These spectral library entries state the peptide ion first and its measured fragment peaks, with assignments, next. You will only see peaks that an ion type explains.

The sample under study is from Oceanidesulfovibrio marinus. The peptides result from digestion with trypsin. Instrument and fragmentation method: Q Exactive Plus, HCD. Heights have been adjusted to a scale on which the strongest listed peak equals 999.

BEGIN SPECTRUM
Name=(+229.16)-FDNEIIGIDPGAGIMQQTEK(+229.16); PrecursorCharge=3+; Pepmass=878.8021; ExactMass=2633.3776
# mz|relative abundance|Annotation
104.053|121|immonium M
120.081|170|immonium F
155.081|143|int PG
171.113|90|int IG
213.087|177|int DP
226.118|350|int PGA
230.170|296|tag ion
260.106|127|int MQ
270.108|136|int DPG
283.140|268|int PGAG
286.140|71|int GID
341.145|110|int DPGA
376.275|999|y1
396.224|114|int PGAGI
399.223|77|int IGID
422.740|96|y5-H2O^2
492.265|99|b2
505.318|254|y2
606.365|429|y3
694.873|357|y11^2
734.424|269|y4
735.351|269|b4
845.459|86|y5-NH3
848.434|430|b5
862.483|241|y5
961.519|252|b6
993.523|323|y6
1018.542|308|b7
1131.625|215|b8
1163.628|107|y8
1246.651|457|b9
1388.740|80|y11
1389.742|85|y11 13C
END SPECTRUM
Confidence in the match: near certain

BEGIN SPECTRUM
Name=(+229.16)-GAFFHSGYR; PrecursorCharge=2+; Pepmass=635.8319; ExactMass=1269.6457
# mz|relative abundance|Annotation
110.071|758|immonium H
112.087|118|immonium R-NH3
120.081|454|immonium F
136.075|239|immonium Y
157.108|99|y1-H2O
158.092|161|y1-NH3
175.119|999|y1
230.170|896|tag ion
259.195|66|a1
287.191|163|b1
321.154|65|y2-NH3
330.232|120|a2
358.228|281|b2
395.217|281|b5^2
429.725|78|b6-H2O^2
438.731|182|b6^2
458.237|196|b7-H2O^2
467.242|281|b7^2
482.235|161|y4
505.296|278|b3
548.772|85|b8^2
619.291|158|y5
624.367|77|a4
626.822|307|prec-H2O^2
627.320|509|prec-NH3^2
652.364|447|b4
761.428|107|a5
766.360|121|y6
789.424|175|b5
913.427|109|y7
984.464|107|y8
END SPECTRUM
Confidence in the match: near certain

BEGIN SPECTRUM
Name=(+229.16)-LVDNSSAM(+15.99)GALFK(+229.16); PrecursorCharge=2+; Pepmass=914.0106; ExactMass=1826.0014
# mz|relative abundance|Annotation
120.081|12|immonium F
230.170|160|tag ion
315.259|35|a1
343.253|111|b1
376.275|164|y1
414.326|18|a2
442.322|70|b2
523.343|70|y2
557.348|156|b3
636.427|37|y3
643.399|10|a4
671.391|26|b4
707.465|12|y4
758.426|14|b5
764.488|29|y5
817.461|11|a6
845.456|15|b6
847.527|11|y6-CH4SO
882.008|999|prec-CH4SO^2
905.000|33|prec-H2O^2
916.492|24|b7
999.526|12|b8-CH4SO
1127.586|16|b10-CH4SO
1191.583|15|b10
1206.670|36|y10-CH4SO
1270.671|25|y10
1304.668|12|b11
1321.697|20|y11-CH4SO
1385.688|11|y11
1420.757|14|y12-CH4SO
1484.766|13|y12
END SPECTRUM
Confidence in the match: near certain

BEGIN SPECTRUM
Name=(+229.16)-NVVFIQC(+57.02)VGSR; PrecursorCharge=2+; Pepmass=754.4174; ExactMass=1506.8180
# mz|relative abundance|Annotation
112.087|138|immonium R-NH3
120.081|66|immonium F
133.043|128|immonium C(cam)
157.108|70|y1-H2O
158.092|148|y1-NH3
175.119|454|y1
230.170|737|tag ion
245.124|52|y2-NH3
302.146|286|y3-NH3
316.218|165|a1
319.172|140|y3
344.213|999|b1
401.214|71|y4-NH3
415.286|478|a2
418.241|109|y4
443.281|919|b2
514.356|68|a3
542.350|752|b3
561.243|65|y5-NH3
578.273|104|y5
689.305|81|y6-NH3
689.418|558|b4
706.331|214|y6
745.417|162|prec-H2O^2
745.908|458|prec-NH3^2
774.505|53|a5
802.503|401|b5
819.416|252|y7
930.562|245|b6
966.482|601|y8
1065.552|613|y9
1090.590|118|b7
1164.619|308|y10
END SPECTRUM
Confidence in the match: near certain